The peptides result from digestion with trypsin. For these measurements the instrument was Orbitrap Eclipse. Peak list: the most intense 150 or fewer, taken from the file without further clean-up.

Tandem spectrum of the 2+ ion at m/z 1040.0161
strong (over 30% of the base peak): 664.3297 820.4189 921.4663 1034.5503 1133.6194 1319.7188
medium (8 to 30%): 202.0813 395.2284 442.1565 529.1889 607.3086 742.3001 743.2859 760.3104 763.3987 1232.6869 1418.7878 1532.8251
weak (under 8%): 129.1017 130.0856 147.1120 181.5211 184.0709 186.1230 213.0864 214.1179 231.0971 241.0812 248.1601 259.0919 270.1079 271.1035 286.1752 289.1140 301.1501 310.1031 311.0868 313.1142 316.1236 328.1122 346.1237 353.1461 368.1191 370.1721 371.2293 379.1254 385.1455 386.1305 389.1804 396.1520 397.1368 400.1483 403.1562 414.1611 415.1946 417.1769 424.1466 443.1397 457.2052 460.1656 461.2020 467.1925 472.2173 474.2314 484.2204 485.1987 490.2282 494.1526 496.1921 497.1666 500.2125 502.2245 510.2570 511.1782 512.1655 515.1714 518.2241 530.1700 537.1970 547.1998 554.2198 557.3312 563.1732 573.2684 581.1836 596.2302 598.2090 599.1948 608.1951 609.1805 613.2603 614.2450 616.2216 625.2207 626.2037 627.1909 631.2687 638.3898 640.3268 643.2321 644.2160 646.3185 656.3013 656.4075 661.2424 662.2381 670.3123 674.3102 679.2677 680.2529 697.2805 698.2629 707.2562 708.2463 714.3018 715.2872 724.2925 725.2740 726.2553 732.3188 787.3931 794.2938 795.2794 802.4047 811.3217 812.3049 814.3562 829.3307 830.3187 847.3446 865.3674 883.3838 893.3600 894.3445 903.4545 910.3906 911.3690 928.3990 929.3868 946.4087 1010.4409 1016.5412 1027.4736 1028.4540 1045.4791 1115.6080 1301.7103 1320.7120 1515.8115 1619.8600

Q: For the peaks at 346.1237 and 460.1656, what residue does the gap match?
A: It works out to 114.0419, which fits asparagine (N) (residue mass 114.0429).

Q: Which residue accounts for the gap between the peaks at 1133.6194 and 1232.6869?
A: The peaks are 99.0675 apart, matching valine (V) with residue mass 99.0684.

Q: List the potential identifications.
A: EESNSNVSVVITGVGPDFTK (prob. 0.99)

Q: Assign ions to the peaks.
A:
y1 147.1120
y2 248.1601
y3 395.2284
y4 510.2570
y5 607.3086
y6 664.3297
y7 763.3987
y8 820.4189
y9 921.4663
y10 1034.5503
y11 1133.6194
y12 1232.6869
y13 1319.7188
y14 1418.7878
y15 1532.8251
y16 1619.8600
b2 259.0919
b3 346.1237
b4 460.1656
b5 547.1998
b6 661.2424
b7 760.3104
b8 847.3446
b9 946.4087
b10 1045.4791
y1-18 129.1017
y1-17 130.0856
y6-18 646.3185
y8-18 802.4047
y9-18 903.4545
y10-18 1016.5412
y11-18 1115.6080
y13-18 1301.7103
y15-17 1515.8115
b2-18 241.0812
b3-18 328.1122
b4-18 442.1565
b4-17 443.1397
b5-18 529.1889
b5-17 530.1700
b6-18 643.2321
b6-17 644.2160
b7-18 742.3001
b7-17 743.2859
b8-18 829.3307
b8-17 830.3187
b9-18 928.3990
b9-17 929.3868
b10-18 1027.4736
b10-17 1028.4540
a2 231.0971
a7 732.3188
internal SN-18 184.0709
internal NV-28 186.1230
internal SN 202.0813
internal PD 213.0864
internal NV 214.1179
internal GPD 270.1079
internal SNS-18 271.1035
internal VSV 286.1752
internal SNS 289.1140
internal SNV 301.1501
internal NSN 316.1236
internal VITG 371.2293
internal SNSN 403.1562
internal NSNV 415.1946
internal GPDF 417.1769
internal PDFT 461.2020
y13 M+1 1320.7120

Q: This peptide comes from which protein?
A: PsbP domain-containing protein 3 (KIW84_050260, A0A9D4WJ57, Pisum sativum), residues 121 to 140.

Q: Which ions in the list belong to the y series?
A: y1, y2, y3, y4, y5, y6, y7, y8, y9, y10, y11, y12, y13, y14, y15 and y16.

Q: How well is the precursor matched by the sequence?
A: The deviation from the calculated m/z of 1040.0157 is +0.4 ppm.

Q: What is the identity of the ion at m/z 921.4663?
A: You are looking at y9 at m/z 921.4663, which corresponds to the last 9 residues (TGVGPDFTK), charge 1+.